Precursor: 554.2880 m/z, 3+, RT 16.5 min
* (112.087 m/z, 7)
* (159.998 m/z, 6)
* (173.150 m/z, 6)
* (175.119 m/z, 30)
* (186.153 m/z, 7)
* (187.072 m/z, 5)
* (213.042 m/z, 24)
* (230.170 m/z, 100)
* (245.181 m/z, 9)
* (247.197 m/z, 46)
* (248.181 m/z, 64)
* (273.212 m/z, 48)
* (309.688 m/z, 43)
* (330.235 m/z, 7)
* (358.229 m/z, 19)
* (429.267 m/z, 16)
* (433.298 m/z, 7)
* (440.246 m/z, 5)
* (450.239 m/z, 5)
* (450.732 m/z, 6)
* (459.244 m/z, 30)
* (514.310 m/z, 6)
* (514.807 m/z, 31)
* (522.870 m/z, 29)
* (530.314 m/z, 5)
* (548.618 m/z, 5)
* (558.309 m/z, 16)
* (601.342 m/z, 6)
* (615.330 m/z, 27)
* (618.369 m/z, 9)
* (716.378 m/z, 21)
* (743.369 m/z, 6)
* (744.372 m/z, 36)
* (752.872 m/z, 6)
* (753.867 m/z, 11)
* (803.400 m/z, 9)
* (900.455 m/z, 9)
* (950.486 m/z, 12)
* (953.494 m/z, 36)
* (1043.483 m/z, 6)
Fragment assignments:
175.119 → y(1) +R
618.369 → y(5)
309.688 → y(5) 2+
459.244 → y(8) 2+ +PSD
358.229 → b(1) +(+229.16)-Q
429.267 → b(2) +A
558.309 → b(3) +E
615.330 → b(4) +G
744.372 → b(5) +E
1043.483 → b(8) +PSD
514.310 → y(4)-NH3
601.342 → y(5)-NH3
803.400 → y(7)-NH3
900.455 → y(8)-NH3
450.239 → y(8)-H2O 2+
450.732 → y(8)-NH3 2+
330.235 → a(1)
530.314 → a(3)
716.378 → a(5)
187.072 → internal EG
112.087 → Imm-R-NH3
230.170 → cleaved tag
Peptide matches:
1. (+229.16)-QAEGEPSDSSIRR	very strong
Modifications: a TMT 6/10/11-plex tag on the N-terminus; Monoisotopic mass: 1659.8379 Da; Share of listed intensity explained: 54%; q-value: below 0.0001; From protein: Ferredoxin--NADP reductase (Synpcc7942_0978, Q31PL1); Species: Synechococcus elongatus; Observed mass: 1659.842 Da; Stretches of unproven order: P6-D8, S9-R12

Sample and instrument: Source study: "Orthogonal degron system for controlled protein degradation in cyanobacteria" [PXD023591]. Sample origin: Synechococcus elongatus PCC 7942 = FACHB-805. Acetone precipitation, TFE-assisted reduction/alkylation, trypsin/LysC digestion, C18 StageTip cleanup, TMT labelling and pooling; nanoLC C18 125-min gradient on Q Exactive HF-X, top-15 HCD DDA. Sample details: strain: PCC 7942; method: TMT labelling, nanoLC-MS/MS Q Exactive HF-X, HCD DDA; mixed conditions: uninduced, 2 h induced, 4 h induced degron system (3 replicates each). Digestion was done with trypsin.